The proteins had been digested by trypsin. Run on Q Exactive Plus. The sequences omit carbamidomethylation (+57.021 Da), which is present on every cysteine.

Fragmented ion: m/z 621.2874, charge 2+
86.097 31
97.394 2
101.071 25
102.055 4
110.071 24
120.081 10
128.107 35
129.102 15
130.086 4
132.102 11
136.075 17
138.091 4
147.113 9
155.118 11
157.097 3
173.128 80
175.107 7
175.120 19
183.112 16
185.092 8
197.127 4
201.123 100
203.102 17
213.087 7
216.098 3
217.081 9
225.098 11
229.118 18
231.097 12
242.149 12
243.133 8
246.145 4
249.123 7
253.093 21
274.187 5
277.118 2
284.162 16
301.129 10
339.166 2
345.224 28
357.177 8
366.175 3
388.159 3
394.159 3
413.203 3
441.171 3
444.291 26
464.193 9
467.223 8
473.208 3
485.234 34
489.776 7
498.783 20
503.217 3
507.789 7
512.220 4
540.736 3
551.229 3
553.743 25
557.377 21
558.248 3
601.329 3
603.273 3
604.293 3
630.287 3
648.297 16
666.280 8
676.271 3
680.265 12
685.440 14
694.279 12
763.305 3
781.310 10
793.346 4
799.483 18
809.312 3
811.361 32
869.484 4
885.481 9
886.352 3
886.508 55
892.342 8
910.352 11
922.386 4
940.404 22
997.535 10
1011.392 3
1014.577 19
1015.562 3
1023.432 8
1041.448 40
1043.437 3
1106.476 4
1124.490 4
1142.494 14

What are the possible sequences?
1) VTTEYYHSEL (99%)

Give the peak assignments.
132.102 [y1], 485.234 [y4], 648.297 [y5], 811.361 [y6], 940.404 [y7], 1041.448 [y8], 1142.494 [y9], 201.123 [b2], 243.133 [y2-H2O], 467.223 [y4-H2O], 630.287 [y5-H2O], 793.346 [y6-H2O], 922.386 [y7-H2O], 1023.432 [y8-H2O], 512.220 [y8-H2O(2+)], 1124.490 [y9-H2O], 183.112 [b2-H2O], 284.162 [b3-H2O], 413.203 [b4-H2O], 173.128 [a2], 175.107 [int(TT-CO)], 185.092 [int(TT-H2O)], 203.102 [int(TT)], 213.087 [int(TE-H2O)], 217.081 [int(SE)], 225.098 [int(HS)], 231.097 [int(TE)], 301.129 [int(YH)], 388.159 [int(YHS)], 394.159 [int(TEY)], 464.193 [int(YYH)], 86.097 [imm. L/I], 102.055 [imm. E], 110.071 [imm. H], 136.075 [imm. Y]